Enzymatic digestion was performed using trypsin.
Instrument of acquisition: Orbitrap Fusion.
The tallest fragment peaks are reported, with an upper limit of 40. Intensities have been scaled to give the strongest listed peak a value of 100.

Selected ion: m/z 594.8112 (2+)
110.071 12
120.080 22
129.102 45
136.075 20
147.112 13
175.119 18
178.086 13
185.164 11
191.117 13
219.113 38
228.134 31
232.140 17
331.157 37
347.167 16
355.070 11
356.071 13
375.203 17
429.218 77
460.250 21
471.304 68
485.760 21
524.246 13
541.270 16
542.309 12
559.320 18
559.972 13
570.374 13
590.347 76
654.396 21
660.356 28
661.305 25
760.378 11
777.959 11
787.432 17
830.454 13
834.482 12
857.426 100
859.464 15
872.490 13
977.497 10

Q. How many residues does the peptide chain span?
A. Residues: 10.

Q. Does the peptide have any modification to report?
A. None.

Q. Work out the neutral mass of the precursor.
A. (m/z − 1.00728) × 2 = 1187.608 Da.

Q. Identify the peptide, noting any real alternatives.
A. FAIPVHGEYR [confident, 99%]

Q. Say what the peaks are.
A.
| m/z | ion |
|---|---|
| 175.119 | y_1 +R |
| 524.246 | y_4 +GEY |
| 661.305 | y_5 +H |
| 331.157 | y_5++ |
| 760.378 | y_6 +V |
| 857.426 | y_7 +P |
| 429.218 | y_7++ |
| 485.760 | y_8++ +I |
| 219.113 | b_2 +FA |
| 191.117 | a_2 |
| 110.071 | H immonium |
| 120.080 | F immonium |
| 136.075 | Y immonium |